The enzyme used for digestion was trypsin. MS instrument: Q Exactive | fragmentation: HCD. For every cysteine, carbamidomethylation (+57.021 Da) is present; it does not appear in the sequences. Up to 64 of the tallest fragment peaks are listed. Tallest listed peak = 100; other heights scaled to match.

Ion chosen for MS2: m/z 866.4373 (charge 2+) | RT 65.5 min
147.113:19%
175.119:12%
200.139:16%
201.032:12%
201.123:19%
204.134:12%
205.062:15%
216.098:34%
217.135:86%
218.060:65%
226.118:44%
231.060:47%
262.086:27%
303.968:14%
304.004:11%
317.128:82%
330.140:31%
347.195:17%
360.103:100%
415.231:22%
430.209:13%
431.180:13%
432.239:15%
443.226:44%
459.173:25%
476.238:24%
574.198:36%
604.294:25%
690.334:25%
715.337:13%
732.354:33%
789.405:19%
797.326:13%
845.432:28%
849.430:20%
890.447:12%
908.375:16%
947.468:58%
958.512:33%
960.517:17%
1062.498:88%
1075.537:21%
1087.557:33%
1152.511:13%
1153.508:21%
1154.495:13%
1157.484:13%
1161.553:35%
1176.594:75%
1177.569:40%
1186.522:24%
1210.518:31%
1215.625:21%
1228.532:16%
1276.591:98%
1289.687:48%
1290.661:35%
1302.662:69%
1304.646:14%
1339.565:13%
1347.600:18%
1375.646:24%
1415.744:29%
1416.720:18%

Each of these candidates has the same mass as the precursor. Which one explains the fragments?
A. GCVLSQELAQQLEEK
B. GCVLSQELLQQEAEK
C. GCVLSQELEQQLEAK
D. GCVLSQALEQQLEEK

B, which is GCVLSQELLQQEAEK.

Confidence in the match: confident, 99%
Assignments:
| m/z | ion |
|---|---|
| 147.113 | y1 |
| 218.060 | b2 |
| 317.128 | b3 |
| 347.195 | y3 |
| 430.209 | b4 |
| 476.238 | y4 |
| 604.294 | y5 |
| 715.337 | y6-NH3 |
| 732.354 | y6 |
| 845.432 | y7 |
| 958.512 | y8 |
| 1087.557 | y9 |
| 1215.625 | y10 |
| 1302.662 | y11 |
| 1415.744 | y12 |
Likely interfering peptide: SQNIITDSSLNAEAIR (2+), giving y1 175.119, b2 216.098, b3 330.140, b4 443.226, y9 960.517, y10 1075.537, y11 1176.594